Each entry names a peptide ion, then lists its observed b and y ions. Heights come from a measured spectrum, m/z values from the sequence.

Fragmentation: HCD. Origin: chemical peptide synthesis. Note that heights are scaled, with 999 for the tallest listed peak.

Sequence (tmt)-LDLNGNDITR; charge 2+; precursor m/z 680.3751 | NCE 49
175.119	659	y1
276.167	140	y2
343.254	210	b1
389.251	390	y3
458.281	999	b2
504.278	40	y4
571.365	200	b3
675.342	40	y6
685.408	120	b4
742.430	100	b5
789.385	30	y7
856.473	50	b6
902.469	120	y8
971.500	110	b7
1017.496	20	y9

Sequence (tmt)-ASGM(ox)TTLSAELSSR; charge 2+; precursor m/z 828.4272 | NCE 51
175.119	999	y1
262.151	280	y2
301.207	709	b1
349.183	190	y3
388.239	340	b2
445.261	629	b3
462.267	470	y4
591.310	70	y5
592.296	120	b4
662.347	160	y6
678.327	20	y13 2+
693.344	40	b5
749.379	80	y7
794.392	20	b6
862.463	180	y8
963.511	330	y9
1064.558	50	y10

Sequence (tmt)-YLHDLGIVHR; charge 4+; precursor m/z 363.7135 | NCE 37
156.593	110	y2 2+
175.119	649	y1
206.127	40	y3 2+
312.178	609	y2
322.192	380	b3 2+
379.705	999	b4 2+
393.234	450	b1
411.246	250	y3
436.247	50	b5 2+
464.758	150	b6 2+
506.318	669	b2
524.330	30	y4
581.352	120	y5
643.377	40	b3
694.436	20	y6
758.403	110	b4
809.463	10	y7
871.488	10	b5
928.509	20	b6

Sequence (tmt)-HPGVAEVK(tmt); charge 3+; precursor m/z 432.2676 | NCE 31
184.118	30	b1 2+
232.645	60	b2 2+
238.176	40	y2 2+
261.155	999	b3 2+
310.690	470	b4 2+
346.208	300	b5 2+
367.229	949	b1
376.276	889	y1
410.729	240	b6 2+
464.787	70	y7 2+
475.344	789	y2
521.303	410	b3
604.387	549	y3
620.372	220	b4
675.424	609	y4
691.409	100	b5
774.492	50	y5
820.451	90	b6
831.514	60	y6

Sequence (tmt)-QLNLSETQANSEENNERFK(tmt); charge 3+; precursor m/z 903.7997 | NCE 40
120.081	70	imm F
340.226	110	y3 2+
358.229	999	b1
376.276	460	y1
461.769	40	y5 2+
471.313	410	b2
518.790	110	y6 2+
523.344	290	y2
583.312	160	y7 2+
585.356	719	b3
679.445	90	y3
698.440	440	b4
748.371	100	y10 2+
785.472	290	b5
898.442	150	y13 2+
914.514	340	b6
922.531	60	y5
1006.480	100	y15 2+
1015.562	160	b7
1036.574	140	y6
1143.621	80	b8
1165.616	110	y7
1176.585	120	y18 2+
1294.659	60	y8
1381.691	120	y9
1495.734	100	y10
1566.771	120	y11

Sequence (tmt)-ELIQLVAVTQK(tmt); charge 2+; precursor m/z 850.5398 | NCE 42
359.213	999	b1
376.276	829	y1
472.297	879	b2
504.334	180	y2
585.381	470	b3
605.382	330	y3
704.450	150	y4
713.440	689	b4
775.488	260	y5
826.524	360	b5
874.556	130	y6
925.592	180	b6
987.640	80	y7
996.629	150	b7
1095.698	30	b8
1115.699	50	y8
1228.783	30	y9

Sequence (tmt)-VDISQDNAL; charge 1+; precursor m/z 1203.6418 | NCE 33
329.239	230	b1
444.266	999	b2
557.350	360	b3
644.382	260	b4
772.440	170	b5
887.467	619	b6
1001.510	290	b7
1072.547	190	b8